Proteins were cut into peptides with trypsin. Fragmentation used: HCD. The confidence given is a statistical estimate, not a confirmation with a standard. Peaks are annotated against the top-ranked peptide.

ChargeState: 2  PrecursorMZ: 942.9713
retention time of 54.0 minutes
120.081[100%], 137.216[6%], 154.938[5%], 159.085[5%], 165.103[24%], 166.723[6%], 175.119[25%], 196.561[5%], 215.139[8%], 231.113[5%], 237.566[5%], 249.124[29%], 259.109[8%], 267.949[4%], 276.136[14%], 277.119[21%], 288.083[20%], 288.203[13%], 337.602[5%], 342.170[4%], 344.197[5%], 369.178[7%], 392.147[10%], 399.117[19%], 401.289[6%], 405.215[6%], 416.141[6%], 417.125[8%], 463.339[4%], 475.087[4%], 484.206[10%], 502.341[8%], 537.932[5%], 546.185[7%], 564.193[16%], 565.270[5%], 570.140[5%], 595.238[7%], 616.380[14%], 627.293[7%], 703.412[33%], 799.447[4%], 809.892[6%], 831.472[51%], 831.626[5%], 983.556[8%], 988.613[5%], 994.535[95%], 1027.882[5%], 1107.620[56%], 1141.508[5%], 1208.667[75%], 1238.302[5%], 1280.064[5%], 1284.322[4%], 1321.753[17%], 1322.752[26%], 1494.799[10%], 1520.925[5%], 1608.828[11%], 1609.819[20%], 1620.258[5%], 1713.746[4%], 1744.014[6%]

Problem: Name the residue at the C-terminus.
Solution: Arginine, symbol R.

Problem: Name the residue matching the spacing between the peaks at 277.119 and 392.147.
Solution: The match is aspartate (D): gap 115.028, residue mass 115.027.

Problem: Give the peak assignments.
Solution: 120.081 -> F immonium, 994.535 -> y8, 1208.667 -> y10, 1107.620 -> y9, 831.472 -> y7, 703.412 -> y6, 249.124 -> a2, 1322.752 -> y11 iso1, 175.119 -> y1, 277.119 -> b2, 1609.819 -> y14 iso1, 288.083 -> internal DGD, 1321.753 -> y11, 564.193 -> b5, 616.380 -> y5, 288.203 -> y2, 1608.828 -> y14, 392.147 -> b3, 215.139 -> internal LT, 259.109 -> b2-H2O, 417.125 -> internal Q(deam)DGD, 502.341 -> y4, 546.185 -> b5-H2O, 401.289 -> y3, 405.215 -> internal LYQ

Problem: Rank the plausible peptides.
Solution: FQ(deam)DGDLTLYQSNTILR (prob. 0.99)

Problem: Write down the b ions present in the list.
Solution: b2, b3 and b5.

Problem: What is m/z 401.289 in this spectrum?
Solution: Ion: y3. m/z: 401.289. Corresponds to the last 3 residues (ILR), charge 1+.

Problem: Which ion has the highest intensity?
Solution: The peak at m/z 120.081 is assigned to F immonium, which represents the immonium ion of phenylalanine.